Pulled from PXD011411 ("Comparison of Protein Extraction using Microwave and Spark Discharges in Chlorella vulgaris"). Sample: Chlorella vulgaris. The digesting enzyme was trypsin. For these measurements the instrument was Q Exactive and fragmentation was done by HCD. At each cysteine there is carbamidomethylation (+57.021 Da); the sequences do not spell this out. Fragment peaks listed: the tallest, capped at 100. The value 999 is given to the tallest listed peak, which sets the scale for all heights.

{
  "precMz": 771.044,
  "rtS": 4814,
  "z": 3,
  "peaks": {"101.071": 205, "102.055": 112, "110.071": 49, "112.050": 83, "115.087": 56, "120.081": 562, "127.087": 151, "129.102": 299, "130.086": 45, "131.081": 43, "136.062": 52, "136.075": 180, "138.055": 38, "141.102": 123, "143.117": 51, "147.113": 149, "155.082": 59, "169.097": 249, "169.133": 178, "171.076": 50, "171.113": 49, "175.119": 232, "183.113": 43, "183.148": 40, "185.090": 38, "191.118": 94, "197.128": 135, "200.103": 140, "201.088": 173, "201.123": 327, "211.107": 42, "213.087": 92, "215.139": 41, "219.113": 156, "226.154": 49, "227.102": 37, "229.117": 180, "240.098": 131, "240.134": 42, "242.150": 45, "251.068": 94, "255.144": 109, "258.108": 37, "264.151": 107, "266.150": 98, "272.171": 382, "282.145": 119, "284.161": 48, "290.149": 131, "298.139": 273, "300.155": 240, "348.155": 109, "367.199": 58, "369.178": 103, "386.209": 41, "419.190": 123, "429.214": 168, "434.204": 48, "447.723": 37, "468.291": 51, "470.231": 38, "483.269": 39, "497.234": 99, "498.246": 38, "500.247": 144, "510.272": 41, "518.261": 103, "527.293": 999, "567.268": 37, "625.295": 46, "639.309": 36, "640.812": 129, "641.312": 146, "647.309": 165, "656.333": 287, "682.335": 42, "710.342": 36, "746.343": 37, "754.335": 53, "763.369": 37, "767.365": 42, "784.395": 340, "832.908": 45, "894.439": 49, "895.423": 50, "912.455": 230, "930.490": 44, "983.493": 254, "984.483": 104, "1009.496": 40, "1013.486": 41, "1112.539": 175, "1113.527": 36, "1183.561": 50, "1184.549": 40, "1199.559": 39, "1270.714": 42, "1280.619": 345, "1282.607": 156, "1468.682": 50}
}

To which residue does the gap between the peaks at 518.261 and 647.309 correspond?
Taking the difference yields 129.048, in agreement with glutamate (E), residue mass 129.043.

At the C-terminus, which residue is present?
Arginine, R.

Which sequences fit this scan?
EVAFAEPVSTPAEAQQEPGTPR
Match confidence: secure, 99%

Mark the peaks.
101.071 → imm Q
102.055 → a1+
120.081 → imm F
127.087 → internal PG-CO
141.102 → internal PA-CO
143.117 → internal VA-CO
155.082 → internal PG
169.097 → internal PA
169.133 → internal PV-CO
171.113 → internal VA
175.119 → y1+
191.118 → internal AF-CO
197.128 → internal PV
200.103 → internal AQ
201.088 → internal AE
201.123 → a2+
211.107 → b2-H2O+
219.113 → internal AF
227.102 → internal EP
229.117 → b2+
240.098 → internal QE-H2O
255.144 → y2-NH3+
258.108 → internal QE
264.151 → y5++
266.150 → internal PVS-H2O
272.171 → y2+
282.145 → b3-H2O+
284.161 → internal PVS
290.149 → internal AFA
298.139 → internal AEP
300.155 → b3+
348.155 → internal FAE
369.178 → internal PAEA
419.190 → internal AFAE
429.214 → b4-H2O+
447.723 → y8-H2O++
497.234 → internal PAEAQ
500.247 → b5-H2O+
510.272 → y5-NH3+
518.261 → b5+
527.293 → y5+
625.295 → internal PAEAQQ
639.309 → y6-NH3+
640.812 → y12++
641.312 → y12++ isotope
647.309 → b6+
656.333 → y6+
682.335 → y13-H2O++
767.365 → y7-NH3+
784.395 → y7+
832.908 → y16++
894.439 → y8-H2O+
895.423 → y8-NH3+
912.455 → y8+
983.493 → y9+
1013.486 → b10-H2O+
1112.539 → y10+
1183.561 → y11+
1280.619 → y12+
1468.682 → y14+

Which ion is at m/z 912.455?
m/z 912.455 is assigned as y8+, that is, the last 8 residues (QQEPGTPR), charge 1+.

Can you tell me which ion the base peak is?
m/z 527.293 represents y5+, namely the last 5 residues (PGTPR), charge 1+.